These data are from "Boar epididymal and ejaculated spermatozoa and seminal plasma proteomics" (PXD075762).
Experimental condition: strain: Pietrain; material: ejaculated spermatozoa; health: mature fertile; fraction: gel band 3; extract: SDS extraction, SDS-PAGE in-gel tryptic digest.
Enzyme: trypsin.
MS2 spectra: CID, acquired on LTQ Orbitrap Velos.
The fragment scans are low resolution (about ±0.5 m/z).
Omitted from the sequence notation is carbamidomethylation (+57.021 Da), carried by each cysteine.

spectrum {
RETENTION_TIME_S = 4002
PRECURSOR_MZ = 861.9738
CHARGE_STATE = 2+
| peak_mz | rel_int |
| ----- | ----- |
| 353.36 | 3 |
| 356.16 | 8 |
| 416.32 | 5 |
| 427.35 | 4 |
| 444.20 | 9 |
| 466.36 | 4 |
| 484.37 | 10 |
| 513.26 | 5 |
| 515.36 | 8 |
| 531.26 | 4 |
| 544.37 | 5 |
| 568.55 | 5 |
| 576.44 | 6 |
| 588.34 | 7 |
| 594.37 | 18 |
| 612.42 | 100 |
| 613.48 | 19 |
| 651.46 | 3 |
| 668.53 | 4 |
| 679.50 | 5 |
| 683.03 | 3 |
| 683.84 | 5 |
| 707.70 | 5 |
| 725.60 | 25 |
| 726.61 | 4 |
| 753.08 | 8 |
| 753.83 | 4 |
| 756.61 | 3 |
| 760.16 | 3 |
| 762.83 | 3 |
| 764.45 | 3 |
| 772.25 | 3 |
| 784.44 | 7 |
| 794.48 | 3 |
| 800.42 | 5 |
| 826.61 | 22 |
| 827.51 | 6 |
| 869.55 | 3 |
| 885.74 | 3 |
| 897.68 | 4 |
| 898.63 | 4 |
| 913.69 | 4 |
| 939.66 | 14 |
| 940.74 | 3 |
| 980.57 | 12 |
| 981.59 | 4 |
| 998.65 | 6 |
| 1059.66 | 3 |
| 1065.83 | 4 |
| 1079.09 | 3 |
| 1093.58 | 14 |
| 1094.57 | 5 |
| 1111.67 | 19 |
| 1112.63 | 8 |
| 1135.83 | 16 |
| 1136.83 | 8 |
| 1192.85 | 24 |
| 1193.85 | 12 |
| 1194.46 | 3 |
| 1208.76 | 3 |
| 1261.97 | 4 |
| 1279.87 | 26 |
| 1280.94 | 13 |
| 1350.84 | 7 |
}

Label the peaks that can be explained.
y(5) at 515.36, y(6) at 612.42, y(7) at 725.60, y(8) at 826.61, y(9) at 939.66, y(11) at 1135.83, y(11)^2 at 568.55, y(12) at 1192.85, y(13) at 1279.87, y(14) at 1350.84, y(16)^2 at 753.08, b(4) at 444.20, b(5) at 531.26, b(6) at 588.34, b(8) at 784.44, b(9) at 897.68, b(10) at 998.65, b(11) at 1111.67, b(12) at 1208.76, y(6)-H2O at 594.37, b(3)-NH3 at 356.16, b(5)-H2O at 513.26, b(10)-H2O at 980.57, b(11)-H2O at 1093.58, a(4) at 416.32, a(9) at 869.55, y(6) 13C at 613.48, y(7) 13C at 726.61, y(8) 13C at 827.51, y(9) 13C at 940.74, b(10)-H2O 13C at 981.59, b(11)-H2O 13C at 1094.57, b(11) 13C at 1112.63, y(11) 13C at 1136.83, y(12) 13C at 1193.85, y(13) 13C at 1280.94

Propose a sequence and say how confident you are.
W[+31.9898]PGASGPVLTLPPGTLK, 90%